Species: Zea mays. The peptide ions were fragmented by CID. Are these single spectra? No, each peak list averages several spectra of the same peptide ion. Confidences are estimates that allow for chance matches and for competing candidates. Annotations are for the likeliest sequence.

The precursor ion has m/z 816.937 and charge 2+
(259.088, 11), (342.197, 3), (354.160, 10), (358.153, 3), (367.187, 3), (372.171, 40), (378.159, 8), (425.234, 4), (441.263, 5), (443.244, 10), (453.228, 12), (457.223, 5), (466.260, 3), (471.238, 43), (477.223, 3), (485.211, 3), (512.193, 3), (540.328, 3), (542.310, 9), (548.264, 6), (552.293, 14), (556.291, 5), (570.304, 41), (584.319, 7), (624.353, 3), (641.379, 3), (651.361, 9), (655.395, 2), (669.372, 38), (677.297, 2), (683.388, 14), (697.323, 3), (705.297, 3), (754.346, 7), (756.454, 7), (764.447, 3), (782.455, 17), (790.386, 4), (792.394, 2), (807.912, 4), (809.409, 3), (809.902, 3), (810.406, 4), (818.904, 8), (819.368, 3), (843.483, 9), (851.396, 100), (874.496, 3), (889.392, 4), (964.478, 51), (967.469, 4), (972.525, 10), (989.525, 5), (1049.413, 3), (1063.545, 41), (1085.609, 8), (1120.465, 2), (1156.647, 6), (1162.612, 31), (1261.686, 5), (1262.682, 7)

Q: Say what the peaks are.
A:
- 466.260: y4
- 697.323: y6 +C(cam)A
- 754.346: y7 +G
- 851.396: y8 +P
- 964.478: y9 +L
- 1063.545: y10 +V
- 1162.612: y11 +V
- 1261.686: y12 +V
- 259.088: b2 +EE
- 372.171: b3 +L
- 471.238: b4 +V
- 570.304: b5 +V
- 669.372: b6 +V
- 782.455: b7 +L
- 354.160: b3-H2O
- 453.228: b4-H2O
- 552.293: b5-H2O
- 651.361: b6-H2O
- 764.447: b7-H2O
- 443.244: a4
- 542.310: a5
- 641.379: a6
- 807.912: prec-H2O++
- 342.197: int ELV
- 441.263: int ELVV
- 485.211: int PGC(cam)AV
- 1262.682: y12 13C

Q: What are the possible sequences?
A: EELVVVLPGC(cam)AVGYK
Probability: 99%

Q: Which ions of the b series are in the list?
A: b2, b3, b4, b5, b6 and b7.